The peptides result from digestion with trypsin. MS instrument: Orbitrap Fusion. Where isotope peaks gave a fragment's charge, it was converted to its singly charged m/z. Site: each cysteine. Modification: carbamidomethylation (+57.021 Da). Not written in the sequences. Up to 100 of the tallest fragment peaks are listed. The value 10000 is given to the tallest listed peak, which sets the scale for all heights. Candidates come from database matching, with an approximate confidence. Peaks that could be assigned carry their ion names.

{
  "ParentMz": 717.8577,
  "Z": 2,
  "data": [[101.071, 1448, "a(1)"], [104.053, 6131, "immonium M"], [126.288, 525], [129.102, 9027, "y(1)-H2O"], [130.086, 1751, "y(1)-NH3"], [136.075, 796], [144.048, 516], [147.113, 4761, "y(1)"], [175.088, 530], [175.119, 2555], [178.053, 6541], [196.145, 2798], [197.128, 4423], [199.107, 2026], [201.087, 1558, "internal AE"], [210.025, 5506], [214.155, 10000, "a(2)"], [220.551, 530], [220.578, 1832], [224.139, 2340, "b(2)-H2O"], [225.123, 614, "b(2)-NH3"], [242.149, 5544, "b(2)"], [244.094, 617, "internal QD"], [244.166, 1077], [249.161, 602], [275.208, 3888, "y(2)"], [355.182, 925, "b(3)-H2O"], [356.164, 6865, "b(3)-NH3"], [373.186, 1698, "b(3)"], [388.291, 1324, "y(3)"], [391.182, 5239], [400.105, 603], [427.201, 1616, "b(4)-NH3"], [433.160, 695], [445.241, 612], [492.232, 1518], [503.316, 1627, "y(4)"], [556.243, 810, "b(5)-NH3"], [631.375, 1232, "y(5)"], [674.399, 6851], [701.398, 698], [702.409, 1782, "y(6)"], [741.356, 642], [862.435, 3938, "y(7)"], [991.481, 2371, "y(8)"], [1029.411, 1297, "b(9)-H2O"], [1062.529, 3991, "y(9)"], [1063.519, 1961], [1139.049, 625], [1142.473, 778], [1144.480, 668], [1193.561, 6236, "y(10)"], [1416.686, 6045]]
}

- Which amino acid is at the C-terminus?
  Lysine [K].

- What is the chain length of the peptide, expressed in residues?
  Residue count: 12.

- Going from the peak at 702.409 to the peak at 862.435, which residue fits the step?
  The residue mass of cysteine (C) with carbamidomethylation is 160.031, which matches the gap of 160.026.

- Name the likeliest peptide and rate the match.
  QLMAECAQDIKK (prob. 99%)